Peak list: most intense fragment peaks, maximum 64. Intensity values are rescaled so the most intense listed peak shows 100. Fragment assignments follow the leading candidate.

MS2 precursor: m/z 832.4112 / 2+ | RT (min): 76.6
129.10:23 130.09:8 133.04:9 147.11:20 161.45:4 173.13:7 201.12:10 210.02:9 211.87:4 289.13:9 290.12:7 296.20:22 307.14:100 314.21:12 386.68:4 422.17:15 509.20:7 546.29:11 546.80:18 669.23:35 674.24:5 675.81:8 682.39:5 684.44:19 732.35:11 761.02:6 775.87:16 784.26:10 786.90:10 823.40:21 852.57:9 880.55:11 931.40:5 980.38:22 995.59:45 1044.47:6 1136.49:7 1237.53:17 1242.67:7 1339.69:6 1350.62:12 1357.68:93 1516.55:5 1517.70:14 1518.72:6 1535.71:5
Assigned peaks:
147.11  y1 +K
307.14  y2 +C(+57.02)
422.17  y3 +D
509.20  y4 +S
669.23  y5 +C(+57.02)
784.26  y6 +D
980.38  y8 +PV
1136.49  y9 +R
1237.53  y10 +T
1350.62  y11 +L
675.81  y11²⁺
732.35  y12²⁺ +I
775.87  y13²⁺ +S
201.12  b2 +LS
314.21  b3 +I
684.44  b6 +LTR
880.55  b8 +PV
995.59  b9 +D
1242.67  b11 +C(+57.02)S
1357.68  b12 +D
1517.70  b13 +C(+57.02)
129.10  y1-H2O
130.09  y1-NH3
289.13  y2-H2O
290.12  y2-NH3
296.20  b3-H2O
173.13  a2
852.57  a8
823.40  p-H2O²⁺
674.24  internal PVDC(+57.02)SD
133.04  Imm-C(cam)
Putative IDs: {"LSILTRPVDC(+57.02)SDC(+57.02)K": "firm, 99%"}
Elemental formula: C68H118N20O24S2
Bond coverage: 12 of 13
Residues whose order the peaks leave open: P7-V8

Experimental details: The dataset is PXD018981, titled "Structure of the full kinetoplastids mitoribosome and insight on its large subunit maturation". Organisms in this study: Leishmania tarentolae and Trypanosoma cruzi cruzi. Protease: trypsin. Data acquired on Q Exactive.